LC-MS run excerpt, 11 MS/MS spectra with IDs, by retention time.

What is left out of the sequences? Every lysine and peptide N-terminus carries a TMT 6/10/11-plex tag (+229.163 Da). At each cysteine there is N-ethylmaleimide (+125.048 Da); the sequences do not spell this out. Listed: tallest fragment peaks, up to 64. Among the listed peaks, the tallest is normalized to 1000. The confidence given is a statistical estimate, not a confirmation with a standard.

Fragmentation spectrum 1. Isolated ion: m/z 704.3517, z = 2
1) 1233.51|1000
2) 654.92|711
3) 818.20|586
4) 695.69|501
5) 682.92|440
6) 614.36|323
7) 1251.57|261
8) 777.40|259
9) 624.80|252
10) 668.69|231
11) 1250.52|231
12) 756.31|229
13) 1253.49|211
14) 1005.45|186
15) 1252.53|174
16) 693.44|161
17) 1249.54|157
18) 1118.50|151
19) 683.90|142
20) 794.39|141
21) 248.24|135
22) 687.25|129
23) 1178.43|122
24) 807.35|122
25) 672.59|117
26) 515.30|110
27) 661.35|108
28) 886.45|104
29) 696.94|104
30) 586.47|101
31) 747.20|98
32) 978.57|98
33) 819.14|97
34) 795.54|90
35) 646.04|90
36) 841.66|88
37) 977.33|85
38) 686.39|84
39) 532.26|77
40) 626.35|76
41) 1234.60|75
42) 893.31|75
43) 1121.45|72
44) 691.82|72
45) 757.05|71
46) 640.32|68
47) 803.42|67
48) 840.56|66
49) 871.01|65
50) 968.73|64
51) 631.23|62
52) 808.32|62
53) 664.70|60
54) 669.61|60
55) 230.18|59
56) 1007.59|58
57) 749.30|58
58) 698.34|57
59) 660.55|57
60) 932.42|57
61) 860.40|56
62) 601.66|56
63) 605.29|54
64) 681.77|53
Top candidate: GNNVYCLDR
Est. probability: 0.99
Could also be: none
Calculated mass: 1406.6815 Da
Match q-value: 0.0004
Order not fixed by the main ion series: none
Peaks accounted for:
  631.23 y(4)
  794.39 y(5)
  893.31 y(6)
  1007.59 y(7)
  1121.45 y(8)
  515.30 b(3)
  614.36 b(4)
  777.40 b(5)
  1005.45 b(6)
  1118.50 b(7)
  1233.51 b(8)
  695.69 prec-H2O²⁺
  795.54 y(5) iso1
  1234.60 b(8) iso1

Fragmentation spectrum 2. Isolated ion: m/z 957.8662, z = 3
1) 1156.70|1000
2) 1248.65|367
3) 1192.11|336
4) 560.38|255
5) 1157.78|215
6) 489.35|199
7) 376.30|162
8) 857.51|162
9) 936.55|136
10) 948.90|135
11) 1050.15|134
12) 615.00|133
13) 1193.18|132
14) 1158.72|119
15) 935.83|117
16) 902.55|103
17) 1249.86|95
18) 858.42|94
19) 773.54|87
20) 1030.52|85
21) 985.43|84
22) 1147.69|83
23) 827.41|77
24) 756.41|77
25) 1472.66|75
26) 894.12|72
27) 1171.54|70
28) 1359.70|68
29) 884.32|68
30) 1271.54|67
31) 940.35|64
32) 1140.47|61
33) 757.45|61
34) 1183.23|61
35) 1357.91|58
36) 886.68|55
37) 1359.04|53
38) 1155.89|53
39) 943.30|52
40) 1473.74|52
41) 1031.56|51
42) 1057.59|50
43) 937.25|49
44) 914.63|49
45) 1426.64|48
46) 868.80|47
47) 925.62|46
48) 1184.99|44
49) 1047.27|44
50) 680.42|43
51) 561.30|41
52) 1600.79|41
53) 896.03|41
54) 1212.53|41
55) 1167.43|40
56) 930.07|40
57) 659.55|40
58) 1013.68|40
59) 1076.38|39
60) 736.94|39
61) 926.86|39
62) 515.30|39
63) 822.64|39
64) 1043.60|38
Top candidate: VADQIASEQGMLQLQQENVALK
Est. probability: 0.99
Could also be: none
Calculated mass: 2870.5577 Da
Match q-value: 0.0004
Order not fixed by the main ion series: V1-D3, Q4-I5
Peaks accounted for:
  376.30 y(1)
  489.35 y(2)
  560.38 y(3)
  659.55 y(4)
  773.54 y(5)
  902.55 y(6)
  1030.52 y(7)
  822.64 y(12)²⁺
  515.30 b(3)
  756.41 b(5)
  827.41 b(6)
  914.63 b(7)
  1043.60 b(8)
  1171.54 b(9)
  615.00 b(10)²⁺
  1359.70 b(11)
  680.42 b(11)²⁺
  1472.66 b(12)
  736.94 b(12)²⁺
  1600.79 b(13)
  857.51 b(14)²⁺
  985.43 b(16)²⁺
  1050.15 b(17)²⁺
  1156.70 b(19)²⁺
  1192.11 b(20)²⁺
  1248.65 b(21)²⁺
  1147.69 b(19)-H2O²⁺
  1183.23 b(20)-H2O²⁺
  561.30 y(3) iso1
  1031.56 y(7) iso1
  1473.74 b(12) iso1

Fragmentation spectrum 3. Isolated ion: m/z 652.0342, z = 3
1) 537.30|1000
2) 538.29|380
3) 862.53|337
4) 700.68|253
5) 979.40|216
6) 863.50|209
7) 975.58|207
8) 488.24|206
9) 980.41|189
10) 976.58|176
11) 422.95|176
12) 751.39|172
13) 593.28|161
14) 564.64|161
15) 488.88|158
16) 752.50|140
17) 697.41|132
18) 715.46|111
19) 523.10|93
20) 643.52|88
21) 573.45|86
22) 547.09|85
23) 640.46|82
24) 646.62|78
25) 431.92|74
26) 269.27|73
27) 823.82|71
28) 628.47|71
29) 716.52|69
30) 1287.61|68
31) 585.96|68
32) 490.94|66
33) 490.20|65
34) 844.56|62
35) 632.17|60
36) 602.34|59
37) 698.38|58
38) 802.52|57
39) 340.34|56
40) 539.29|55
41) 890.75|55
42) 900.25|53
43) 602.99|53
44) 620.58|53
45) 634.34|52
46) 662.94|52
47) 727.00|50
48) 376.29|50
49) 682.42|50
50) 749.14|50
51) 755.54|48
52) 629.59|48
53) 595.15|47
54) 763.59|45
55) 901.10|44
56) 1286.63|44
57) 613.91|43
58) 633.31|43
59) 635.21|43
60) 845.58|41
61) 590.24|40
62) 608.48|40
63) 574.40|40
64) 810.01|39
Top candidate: ILATSFICTLPAGHR
Est. probability: 0.99
Could also be: none
Calculated mass: 1953.0709 Da
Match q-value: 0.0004
Order not fixed by the main ion series: I1-T4, T9-L10, P11-R15
Peaks accounted for:
  537.30 y(5)
  269.27 y(5)²⁺
  751.39 y(7)
  376.29 y(7)²⁺
  979.40 y(8)
  490.20 y(8)²⁺
  547.09 y(9)²⁺
  628.47 b(4)
  715.46 b(5)
  862.53 b(6)
  975.58 b(7)
  488.24 b(7)²⁺
  602.34 b(8)²⁺
  697.41 b(5)-H2O
  844.56 b(6)-H2O
  593.28 b(8)-H2O²⁺
  700.68 b(10)-H2O²⁺
  538.29 y(5) iso1
  698.38 b(5)-H2O iso1
  845.58 b(6)-H2O iso1
  863.50 b(6) iso1

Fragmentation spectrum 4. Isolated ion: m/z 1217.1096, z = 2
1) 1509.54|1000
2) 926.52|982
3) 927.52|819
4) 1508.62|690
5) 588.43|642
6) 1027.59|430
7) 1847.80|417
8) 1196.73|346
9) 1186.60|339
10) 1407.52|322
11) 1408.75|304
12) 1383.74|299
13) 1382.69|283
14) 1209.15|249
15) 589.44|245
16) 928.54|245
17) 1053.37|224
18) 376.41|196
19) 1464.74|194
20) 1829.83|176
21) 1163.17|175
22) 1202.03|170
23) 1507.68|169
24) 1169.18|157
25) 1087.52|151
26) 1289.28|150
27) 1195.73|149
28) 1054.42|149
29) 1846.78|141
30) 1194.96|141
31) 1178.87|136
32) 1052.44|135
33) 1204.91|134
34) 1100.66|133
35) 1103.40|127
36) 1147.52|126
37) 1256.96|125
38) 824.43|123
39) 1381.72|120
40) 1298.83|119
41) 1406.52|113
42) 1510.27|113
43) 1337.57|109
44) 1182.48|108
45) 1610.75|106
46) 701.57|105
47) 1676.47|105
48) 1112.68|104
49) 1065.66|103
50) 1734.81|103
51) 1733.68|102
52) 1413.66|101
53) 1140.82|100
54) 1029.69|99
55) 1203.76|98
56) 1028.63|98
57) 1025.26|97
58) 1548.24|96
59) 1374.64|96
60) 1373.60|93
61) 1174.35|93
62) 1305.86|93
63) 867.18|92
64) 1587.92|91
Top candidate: GSMTMSCPWATPQLPDK
Est. probability: 0.90
Could also be: none
Calculated mass: 2432.1944 Da
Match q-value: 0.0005
Order not fixed by the main ion series: G1-S6, P8-A10, P12-Q13, P15-D16
Peaks accounted for:
  376.41 y(1)
  588.43 y(3)
  701.57 y(4)
  926.52 y(6)
  1027.59 y(7)
  1381.72 y(10)
  824.43 b(6)
  1052.44 b(7)
  1406.52 b(10)
  1507.68 b(11)
  589.44 y(3) iso1
  1028.63 y(7) iso1

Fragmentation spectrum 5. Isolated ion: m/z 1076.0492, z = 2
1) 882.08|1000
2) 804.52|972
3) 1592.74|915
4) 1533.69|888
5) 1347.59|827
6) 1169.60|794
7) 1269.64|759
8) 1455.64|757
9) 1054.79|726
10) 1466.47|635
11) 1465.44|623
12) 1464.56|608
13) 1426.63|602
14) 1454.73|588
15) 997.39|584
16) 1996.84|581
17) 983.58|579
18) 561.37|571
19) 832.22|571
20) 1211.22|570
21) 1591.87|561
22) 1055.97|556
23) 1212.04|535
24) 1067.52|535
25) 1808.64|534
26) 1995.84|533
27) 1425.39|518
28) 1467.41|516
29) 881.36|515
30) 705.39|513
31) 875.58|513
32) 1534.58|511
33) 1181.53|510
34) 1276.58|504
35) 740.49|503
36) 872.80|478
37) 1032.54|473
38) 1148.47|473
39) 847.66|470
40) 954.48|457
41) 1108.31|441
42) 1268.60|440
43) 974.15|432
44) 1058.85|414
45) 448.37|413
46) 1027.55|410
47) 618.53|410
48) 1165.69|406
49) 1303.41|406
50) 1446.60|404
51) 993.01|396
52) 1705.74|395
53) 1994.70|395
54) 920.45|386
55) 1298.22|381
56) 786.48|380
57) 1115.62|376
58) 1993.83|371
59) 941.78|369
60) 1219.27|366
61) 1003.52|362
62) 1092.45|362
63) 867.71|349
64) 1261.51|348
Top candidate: LFQSVAQCCMGQK
Est. probability: 0.99
Could also be: none
Calculated mass: 2150.0728 Da
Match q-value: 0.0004
Order not fixed by the main ion series: L1-Q3, C9-M10, G11-K13
Peaks accounted for:
  561.37 y(3)
  920.45 y(5)
  1148.47 y(6)
  1276.58 y(7)
  1347.59 y(8)
  1446.60 y(9)
  1533.69 y(10)
  705.39 b(4)
  804.52 b(5)
  875.58 b(6)
  1003.52 b(7)
  786.48 b(5)-H2O
  1534.58 y(10) iso1

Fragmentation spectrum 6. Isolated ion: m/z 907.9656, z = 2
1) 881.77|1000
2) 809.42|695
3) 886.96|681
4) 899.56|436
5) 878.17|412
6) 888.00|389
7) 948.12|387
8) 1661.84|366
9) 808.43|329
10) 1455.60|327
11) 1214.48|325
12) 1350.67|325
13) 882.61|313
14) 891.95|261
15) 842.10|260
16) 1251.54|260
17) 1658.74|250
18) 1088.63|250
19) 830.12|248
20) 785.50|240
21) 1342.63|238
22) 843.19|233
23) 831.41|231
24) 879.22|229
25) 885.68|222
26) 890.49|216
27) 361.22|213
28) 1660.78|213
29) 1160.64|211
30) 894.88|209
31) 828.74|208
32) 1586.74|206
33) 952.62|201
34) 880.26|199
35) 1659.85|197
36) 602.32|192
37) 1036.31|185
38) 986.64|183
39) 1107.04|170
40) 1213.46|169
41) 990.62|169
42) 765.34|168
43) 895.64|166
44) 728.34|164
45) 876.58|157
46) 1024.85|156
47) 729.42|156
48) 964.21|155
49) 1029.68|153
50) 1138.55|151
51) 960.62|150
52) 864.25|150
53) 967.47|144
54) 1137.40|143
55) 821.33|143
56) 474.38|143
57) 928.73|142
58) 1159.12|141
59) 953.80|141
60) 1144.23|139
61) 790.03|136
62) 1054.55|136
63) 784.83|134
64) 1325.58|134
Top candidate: MLQCGYSIVFGSR
Est. probability: 0.90
Could also be: none
Calculated mass: 1813.9058 Da
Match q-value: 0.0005
Order not fixed by the main ion series: C4-G5, I8-R13
Peaks accounted for:
  765.34 y(7)
  928.73 y(8)
  1213.46 y(10)
  361.22 b(1)
  474.38 b(2)
  602.32 b(3)
  1137.40 b(7)
  967.47 y(9)-H2O

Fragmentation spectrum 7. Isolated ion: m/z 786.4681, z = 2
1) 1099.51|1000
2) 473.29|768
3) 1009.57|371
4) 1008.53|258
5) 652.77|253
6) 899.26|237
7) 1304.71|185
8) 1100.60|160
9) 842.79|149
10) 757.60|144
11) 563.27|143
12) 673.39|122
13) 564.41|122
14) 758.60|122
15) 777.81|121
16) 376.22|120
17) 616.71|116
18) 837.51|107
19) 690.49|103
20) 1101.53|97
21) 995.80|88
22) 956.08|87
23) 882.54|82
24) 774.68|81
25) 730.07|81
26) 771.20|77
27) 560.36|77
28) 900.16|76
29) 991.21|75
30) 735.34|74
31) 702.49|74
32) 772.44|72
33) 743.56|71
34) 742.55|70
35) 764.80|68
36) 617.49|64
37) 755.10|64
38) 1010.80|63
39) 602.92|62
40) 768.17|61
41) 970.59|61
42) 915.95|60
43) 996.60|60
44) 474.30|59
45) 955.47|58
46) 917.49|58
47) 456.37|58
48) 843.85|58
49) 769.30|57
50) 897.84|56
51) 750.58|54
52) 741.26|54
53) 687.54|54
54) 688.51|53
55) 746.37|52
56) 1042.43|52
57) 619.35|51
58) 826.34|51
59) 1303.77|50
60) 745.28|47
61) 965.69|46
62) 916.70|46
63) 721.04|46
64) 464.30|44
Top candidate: LLYAFFDPK
Est. probability: 0.99
Could also be: none
Calculated mass: 1570.9165 Da
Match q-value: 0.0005
Order not fixed by the main ion series: L1-Y3, F6-D7
Peaks accounted for:
  376.22 y(1)
  473.29 y(2)
  735.34 y(4)
  882.54 y(5)
  619.35 b(3)
  690.49 b(4)
  837.51 b(5)
  1099.51 b(7)
  474.30 y(2) iso1
  1100.60 b(7) iso1

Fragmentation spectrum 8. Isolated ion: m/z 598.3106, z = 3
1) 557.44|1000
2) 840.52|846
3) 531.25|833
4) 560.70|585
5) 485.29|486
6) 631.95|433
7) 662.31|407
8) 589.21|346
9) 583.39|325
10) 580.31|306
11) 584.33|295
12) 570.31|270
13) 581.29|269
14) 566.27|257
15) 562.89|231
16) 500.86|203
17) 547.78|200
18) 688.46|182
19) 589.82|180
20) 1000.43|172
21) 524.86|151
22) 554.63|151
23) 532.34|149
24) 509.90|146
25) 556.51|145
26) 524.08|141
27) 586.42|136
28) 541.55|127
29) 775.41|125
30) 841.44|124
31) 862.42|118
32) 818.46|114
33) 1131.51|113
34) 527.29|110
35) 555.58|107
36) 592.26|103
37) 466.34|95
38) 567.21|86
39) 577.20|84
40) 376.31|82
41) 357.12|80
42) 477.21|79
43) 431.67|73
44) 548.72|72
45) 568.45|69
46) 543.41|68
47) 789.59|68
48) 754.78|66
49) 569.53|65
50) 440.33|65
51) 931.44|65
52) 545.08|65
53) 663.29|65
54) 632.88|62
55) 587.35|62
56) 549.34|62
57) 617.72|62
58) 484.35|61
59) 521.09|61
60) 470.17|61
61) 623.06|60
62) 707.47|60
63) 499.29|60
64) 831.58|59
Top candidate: VGGCFLSLMPQMR
Est. probability: 0.90
Could also be: none
Calculated mass: 1791.9037 Da
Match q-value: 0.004
Order not fixed by the main ion series: V1-F5, P10-R13
Peaks accounted for:
  531.25 y(4)
  662.31 y(5)
  775.41 y(6)
  862.42 y(7)
  431.67 y(7)²⁺
  818.46 b(5)
  931.44 b(6)
  466.34 b(6)²⁺
  509.90 b(7)²⁺
  1131.51 b(8)
  566.27 b(8)²⁺
  631.95 b(9)²⁺
  500.86 b(7)-H2O²⁺
  557.44 b(8)-H2O²⁺
  623.06 b(9)-H2O²⁺
  532.34 y(4) iso1
  663.29 y(5) iso1

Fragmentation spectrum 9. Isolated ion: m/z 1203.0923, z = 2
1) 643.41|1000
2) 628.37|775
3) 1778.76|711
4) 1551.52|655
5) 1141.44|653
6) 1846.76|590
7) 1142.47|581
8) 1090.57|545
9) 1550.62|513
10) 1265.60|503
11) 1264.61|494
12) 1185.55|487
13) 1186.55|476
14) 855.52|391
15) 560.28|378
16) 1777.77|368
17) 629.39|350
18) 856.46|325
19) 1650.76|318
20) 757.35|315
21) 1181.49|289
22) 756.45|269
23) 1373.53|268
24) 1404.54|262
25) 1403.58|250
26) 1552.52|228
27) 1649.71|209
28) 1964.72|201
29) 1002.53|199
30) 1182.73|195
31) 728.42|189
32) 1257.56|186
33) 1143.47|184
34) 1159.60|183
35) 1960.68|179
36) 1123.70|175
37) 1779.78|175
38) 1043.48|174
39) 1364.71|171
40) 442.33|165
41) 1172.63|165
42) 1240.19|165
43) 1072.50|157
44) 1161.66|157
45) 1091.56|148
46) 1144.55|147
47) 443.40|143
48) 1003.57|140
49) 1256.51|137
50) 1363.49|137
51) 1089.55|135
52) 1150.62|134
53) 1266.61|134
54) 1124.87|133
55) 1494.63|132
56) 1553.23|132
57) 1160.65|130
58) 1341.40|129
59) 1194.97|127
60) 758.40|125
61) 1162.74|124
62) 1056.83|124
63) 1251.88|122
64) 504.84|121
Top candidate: DTNPVVFFDVCADGEPLGR
Est. probability: 0.99
Could also be: none
Calculated mass: 2404.1572 Da
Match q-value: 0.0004
Order not fixed by the main ion series: D1-N3, P4-V5, C11-D13, G14-E15, P16-R19
Peaks accounted for:
  442.33 y(4)
  628.37 y(6)
  1141.44 y(10)
  1256.51 y(11)
  1403.58 y(12)
  1550.62 y(13)
  1649.71 y(14)
  560.28 b(3)
  756.45 b(5)
  855.52 b(6)
  1002.53 b(7)
  1264.61 b(9)
  1363.49 b(10)
  1777.77 b(13)
  728.42 a(5)
  629.39 y(6) iso1
  1003.57 b(7) iso1
  1142.47 y(10) iso1
  1404.54 y(12) iso1

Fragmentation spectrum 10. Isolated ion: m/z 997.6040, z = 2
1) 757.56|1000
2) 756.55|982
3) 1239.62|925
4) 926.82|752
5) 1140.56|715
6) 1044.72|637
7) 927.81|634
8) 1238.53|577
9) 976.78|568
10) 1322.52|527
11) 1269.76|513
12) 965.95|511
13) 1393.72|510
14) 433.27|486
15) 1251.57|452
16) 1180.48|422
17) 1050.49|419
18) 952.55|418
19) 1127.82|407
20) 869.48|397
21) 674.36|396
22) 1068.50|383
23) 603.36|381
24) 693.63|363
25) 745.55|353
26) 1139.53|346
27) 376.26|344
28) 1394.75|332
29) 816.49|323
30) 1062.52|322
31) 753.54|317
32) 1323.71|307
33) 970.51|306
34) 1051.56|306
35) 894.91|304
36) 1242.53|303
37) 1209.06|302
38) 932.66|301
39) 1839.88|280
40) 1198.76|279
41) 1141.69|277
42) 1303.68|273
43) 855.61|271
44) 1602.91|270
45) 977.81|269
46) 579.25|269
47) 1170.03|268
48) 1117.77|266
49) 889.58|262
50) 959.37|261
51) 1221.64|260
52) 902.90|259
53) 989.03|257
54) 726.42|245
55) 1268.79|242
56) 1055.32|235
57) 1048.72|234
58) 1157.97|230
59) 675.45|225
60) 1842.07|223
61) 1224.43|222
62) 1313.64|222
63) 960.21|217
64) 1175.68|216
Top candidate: YWFAATVAVPLIGK
Est. probability: 0.99
Could also be: none
Calculated mass: 1993.1807 Da
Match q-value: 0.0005
Order not fixed by the main ion series: Y1-W2, A4-V7, P10-I12
Peaks accounted for:
  376.26 y(1)
  433.27 y(2)
  756.55 y(5)
  855.61 y(6)
  926.82 y(7)
  1268.79 y(11)
  579.25 b(2)
  726.42 b(3)
  1068.50 b(7)
  1139.53 b(8)
  1238.53 b(9)
  1050.49 b(7)-H2O
  1051.56 b(7)-H2O iso1

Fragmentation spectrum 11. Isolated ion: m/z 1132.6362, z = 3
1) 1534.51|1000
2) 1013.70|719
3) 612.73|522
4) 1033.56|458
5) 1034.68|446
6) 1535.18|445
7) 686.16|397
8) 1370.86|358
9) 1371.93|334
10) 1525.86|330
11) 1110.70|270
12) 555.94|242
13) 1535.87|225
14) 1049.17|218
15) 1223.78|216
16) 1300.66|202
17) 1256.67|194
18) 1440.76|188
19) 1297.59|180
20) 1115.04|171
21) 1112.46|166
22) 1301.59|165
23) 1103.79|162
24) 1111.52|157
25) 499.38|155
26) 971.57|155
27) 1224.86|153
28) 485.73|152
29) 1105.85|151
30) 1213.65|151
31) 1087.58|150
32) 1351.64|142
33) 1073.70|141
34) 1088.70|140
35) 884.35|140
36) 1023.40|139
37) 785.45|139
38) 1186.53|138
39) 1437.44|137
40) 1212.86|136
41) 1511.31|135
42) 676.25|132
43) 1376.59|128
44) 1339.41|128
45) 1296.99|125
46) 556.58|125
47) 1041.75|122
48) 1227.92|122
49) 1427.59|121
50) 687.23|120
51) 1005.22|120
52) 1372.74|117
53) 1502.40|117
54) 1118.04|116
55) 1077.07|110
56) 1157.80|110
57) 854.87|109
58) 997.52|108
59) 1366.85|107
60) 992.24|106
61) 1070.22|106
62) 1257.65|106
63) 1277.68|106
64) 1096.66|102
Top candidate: SKLPILIFPEGTCINNTSVMMFK
Est. probability: 0.99
Could also be: none
Calculated mass: 3394.8675 Da
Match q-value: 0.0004
Order not fixed by the main ion series: S1-I5, P9-C13, N16-T17, F22-K23
Peaks accounted for:
  785.45 y(4)
  884.35 y(5)
  971.57 y(6)
  1186.53 y(8)
  1300.66 y(9)
  1013.70 y(15)²⁺
  997.52 b(5)
  499.38 b(5)²⁺
  1110.70 b(6)
  555.94 b(6)²⁺
  1223.78 b(7)
  612.73 b(7)²⁺
  1370.86 b(8)
  686.16 b(8)²⁺
  992.24 b(13)²⁺
  1105.85 b(15)²⁺
  1213.65 b(17)²⁺
  1437.44 b(21)²⁺
  1096.66 b(15)-H2O²⁺
  1256.67 y(19)²⁺ or b(18)²⁺
  1111.52 b(6) iso1
  1224.86 b(7) iso1
  1301.59 y(9) iso1

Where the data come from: The sample was sourced from Mus musculus. The digesting enzyme was trypsin. These are CID spectra acquired on LTQ Orbitrap Velos. MS2 resolution: low (0.5 m/z tolerance).